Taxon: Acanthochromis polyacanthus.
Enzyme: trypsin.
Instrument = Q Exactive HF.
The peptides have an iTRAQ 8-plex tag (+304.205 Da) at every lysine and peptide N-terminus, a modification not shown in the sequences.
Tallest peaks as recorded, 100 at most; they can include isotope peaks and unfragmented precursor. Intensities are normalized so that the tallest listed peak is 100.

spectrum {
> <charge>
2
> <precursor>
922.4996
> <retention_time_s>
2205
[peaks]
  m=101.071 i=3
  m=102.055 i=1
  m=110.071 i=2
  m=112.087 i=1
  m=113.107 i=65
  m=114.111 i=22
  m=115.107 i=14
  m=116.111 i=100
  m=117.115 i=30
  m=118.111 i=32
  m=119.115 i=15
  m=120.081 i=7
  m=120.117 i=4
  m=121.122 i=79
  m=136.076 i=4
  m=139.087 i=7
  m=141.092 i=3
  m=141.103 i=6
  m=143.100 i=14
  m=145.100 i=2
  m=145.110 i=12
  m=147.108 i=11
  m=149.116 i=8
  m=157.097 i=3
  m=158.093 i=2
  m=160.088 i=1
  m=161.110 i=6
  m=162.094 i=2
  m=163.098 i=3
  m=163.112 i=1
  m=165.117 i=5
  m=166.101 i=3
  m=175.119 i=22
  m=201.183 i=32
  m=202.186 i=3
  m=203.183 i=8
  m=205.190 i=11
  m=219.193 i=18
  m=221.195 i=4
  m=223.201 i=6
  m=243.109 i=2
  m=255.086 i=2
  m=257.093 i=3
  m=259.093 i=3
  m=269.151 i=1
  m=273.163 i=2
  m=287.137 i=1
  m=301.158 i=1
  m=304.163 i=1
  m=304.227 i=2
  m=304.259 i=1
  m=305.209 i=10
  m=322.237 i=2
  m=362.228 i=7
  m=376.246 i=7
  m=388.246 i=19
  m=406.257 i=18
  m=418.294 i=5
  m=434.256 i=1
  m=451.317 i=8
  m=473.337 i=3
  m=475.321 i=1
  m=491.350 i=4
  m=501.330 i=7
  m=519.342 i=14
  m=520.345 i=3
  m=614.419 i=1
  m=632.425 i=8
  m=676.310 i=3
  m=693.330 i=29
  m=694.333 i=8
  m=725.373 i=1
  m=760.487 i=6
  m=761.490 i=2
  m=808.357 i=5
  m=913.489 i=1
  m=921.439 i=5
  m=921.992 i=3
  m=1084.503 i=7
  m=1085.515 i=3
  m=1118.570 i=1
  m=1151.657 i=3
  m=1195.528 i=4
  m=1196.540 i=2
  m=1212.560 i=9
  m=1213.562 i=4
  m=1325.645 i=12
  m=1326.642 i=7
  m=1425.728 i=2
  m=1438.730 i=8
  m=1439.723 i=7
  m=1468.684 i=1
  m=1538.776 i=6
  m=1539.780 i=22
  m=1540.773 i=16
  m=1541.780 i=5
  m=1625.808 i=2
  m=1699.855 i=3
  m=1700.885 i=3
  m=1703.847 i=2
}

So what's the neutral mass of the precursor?
1842.985 Da [(m/z − 1.00728) × 2].

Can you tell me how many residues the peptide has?
12 residues.

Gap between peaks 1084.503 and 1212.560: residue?
The match is glutamine (Q): gap 128.057, residue mass 128.059.

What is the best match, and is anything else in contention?
TIIQYIDNQFER
Confidence: very high, 99%

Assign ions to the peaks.
116.111: reporter ion; 121.122: reporter ion; 113.107: reporter ion; 118.111: reporter ion; 117.115: reporter ion; 693.330: y5; 175.119: y1; 114.111: reporter ion; 406.257: b1; 119.115: reporter ion; 519.342: b2; 115.107: reporter ion; 1325.645: y10; 305.209: whole tag; 1212.560: y9; 632.425: b3; 1438.730: y11; 694.333: y5 isotope; 1084.503: y8; 501.330: b2-H2O; 1439.723: y11 isotope; 1326.642: y10 isotope; 760.487: b4; 808.357: y6; 1195.528: y9-NH3; 1213.562: y9 isotope; 136.076: imm(Y); 120.117: reporter ion; 491.350: a2; 1085.515: y8 isotope; 520.345: b2 isotope; 676.310: y5-NH3; 1151.657: b7; 101.071: imm(Q); 158.093: y1-NH3; 761.490: b4 isotope; 1196.540: y9-NH3 isotope; 112.087: imm(R-NH3); 913.489: precursor-H2O++; 287.137: y2-NH3; 304.163: y2; 614.419: b3-H2O; 102.055: imm(E)

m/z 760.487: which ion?
The ion b4 accounts for m/z 760.487: the first 4 residues (TIIQ), charge 1+.

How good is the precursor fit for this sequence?
Referenced to the computed m/z of 922.4964, the error is +3.5 ppm.

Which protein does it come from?
Zgc:63587 (A0A3Q1FRI8), residues 116 to 127.